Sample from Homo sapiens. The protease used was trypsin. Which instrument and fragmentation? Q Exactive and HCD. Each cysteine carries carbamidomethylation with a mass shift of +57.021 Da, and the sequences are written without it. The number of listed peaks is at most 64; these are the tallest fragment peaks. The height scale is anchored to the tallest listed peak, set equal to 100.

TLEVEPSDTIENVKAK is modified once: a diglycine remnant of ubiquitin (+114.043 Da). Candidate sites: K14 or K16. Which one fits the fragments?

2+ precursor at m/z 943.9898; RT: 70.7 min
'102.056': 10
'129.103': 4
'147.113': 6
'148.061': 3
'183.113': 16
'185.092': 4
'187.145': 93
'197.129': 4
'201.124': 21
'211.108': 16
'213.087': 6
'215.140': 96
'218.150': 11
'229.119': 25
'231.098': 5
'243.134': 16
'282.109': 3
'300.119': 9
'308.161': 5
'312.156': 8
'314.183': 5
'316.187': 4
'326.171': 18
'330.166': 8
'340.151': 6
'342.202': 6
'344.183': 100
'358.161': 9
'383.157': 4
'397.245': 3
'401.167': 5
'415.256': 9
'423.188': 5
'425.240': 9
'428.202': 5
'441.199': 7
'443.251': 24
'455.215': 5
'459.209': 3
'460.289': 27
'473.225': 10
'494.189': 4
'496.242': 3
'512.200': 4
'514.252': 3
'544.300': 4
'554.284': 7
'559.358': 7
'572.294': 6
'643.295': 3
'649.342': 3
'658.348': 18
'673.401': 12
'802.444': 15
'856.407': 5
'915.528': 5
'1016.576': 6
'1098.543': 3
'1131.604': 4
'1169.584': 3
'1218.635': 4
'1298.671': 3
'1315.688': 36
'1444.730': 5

Modification at K14 explains y1 at 147.113 and y2 at 218.150; modification at K16 does not. It sits on K14: TLEVEPSDTIENVK[+114.0429]AK.

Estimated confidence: 0.99
Fragment matches: b3 = 344.183; b2 = 215.140; a2 = 187.145; y11 = 1315.688; y3 = 460.289; internal EV = 229.119; b4 = 443.251; y2-NH3 = 201.124; y11^2 = 658.348; b3-H2O = 326.171; internal EV-H2O = 211.108; internal LE = 243.134; y6 = 802.444; y5 = 673.401; y2 = 218.150; immonium E = 102.056; a4 = 415.256; internal EVE = 358.161; internal PSD = 300.119; b4-H2O = 425.240; internal DTI = 330.166; internal DTI-H2O = 312.156; y4 = 559.358; b5-H2O = 554.284; b5 = 572.294; internal EVE-H2O = 340.151; y8 = 1016.576; internal LEV = 342.202; y1 = 147.113; internal PSDT = 401.167; y7 = 915.528; internal K[+114.0429]A = 314.183; y12 = 1444.730; internal EVEP = 455.215; b2-H2O = 197.129; internal PS = 185.092; y1-H2O = 129.103; a3 = 316.187; a5 = 544.300; y10 = 1218.635; y9 = 1131.604; y11-H2O^2 = 649.342; internal PSDTIE = 643.295; internal DTIE = 459.209; y11-NH3 = 1298.671; internal PSDTI = 514.252; internal PSD-H2O = 282.109